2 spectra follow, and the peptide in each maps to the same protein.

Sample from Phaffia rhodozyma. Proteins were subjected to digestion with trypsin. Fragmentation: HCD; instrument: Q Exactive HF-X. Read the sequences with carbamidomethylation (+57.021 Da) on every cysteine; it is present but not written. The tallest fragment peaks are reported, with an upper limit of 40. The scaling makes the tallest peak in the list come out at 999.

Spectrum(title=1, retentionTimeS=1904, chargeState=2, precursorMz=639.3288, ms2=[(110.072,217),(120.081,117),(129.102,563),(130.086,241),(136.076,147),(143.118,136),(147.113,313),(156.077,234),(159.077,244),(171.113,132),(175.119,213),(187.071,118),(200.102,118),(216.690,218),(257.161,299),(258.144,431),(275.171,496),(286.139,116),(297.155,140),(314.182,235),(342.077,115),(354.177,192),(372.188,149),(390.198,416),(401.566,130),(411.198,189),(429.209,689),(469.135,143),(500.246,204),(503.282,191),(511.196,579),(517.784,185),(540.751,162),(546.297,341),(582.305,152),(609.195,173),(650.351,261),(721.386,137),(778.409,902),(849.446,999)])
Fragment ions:
849.446: y8
778.409: y7
429.209: b3
129.102: y1-H2O
275.171: y2
258.144: y2-NH3
390.198: y3
546.297: y9++
147.113: y1
257.161: y2-H2O
650.351: y5
159.077: a2
130.086: y1-NH3
314.182: K[GG]A internal
500.246: b4
503.282: y4
411.198: b3-H2O
372.188: y3-H2O
721.386: y6
187.071: b2
200.102: AGA internal
120.081: imm. F
Candidate sequences:
1. GEK[GG]AGAFLDQK: 0.99

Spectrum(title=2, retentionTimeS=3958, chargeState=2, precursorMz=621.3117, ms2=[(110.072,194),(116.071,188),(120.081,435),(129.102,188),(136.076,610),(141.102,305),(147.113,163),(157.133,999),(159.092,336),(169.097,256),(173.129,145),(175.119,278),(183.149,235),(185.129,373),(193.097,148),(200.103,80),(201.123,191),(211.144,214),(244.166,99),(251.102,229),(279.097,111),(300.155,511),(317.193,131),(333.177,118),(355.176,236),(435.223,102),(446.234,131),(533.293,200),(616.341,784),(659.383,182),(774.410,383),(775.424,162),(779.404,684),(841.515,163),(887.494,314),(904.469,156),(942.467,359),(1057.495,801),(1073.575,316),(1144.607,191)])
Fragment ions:
157.133: a2
1057.495: y9
616.341: y6
779.404: y7
136.076: imm. Y
300.155: b3
185.129: b2
942.467: y8
175.119: y1
251.102: DY-CO internal
446.234: y4
317.193: y3
279.097: DY internal
Candidate sequences:
1. AIDYYGIEAAR: 0.99

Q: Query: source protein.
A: Probable phosphate transport protein mir1 (A0A0F7SRC9).

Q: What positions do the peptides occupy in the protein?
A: GEKAGAFLDQK (23-33), AIDYYGIEAAR (157-167).

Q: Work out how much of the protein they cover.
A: In residues: 22 of 366, or 6%.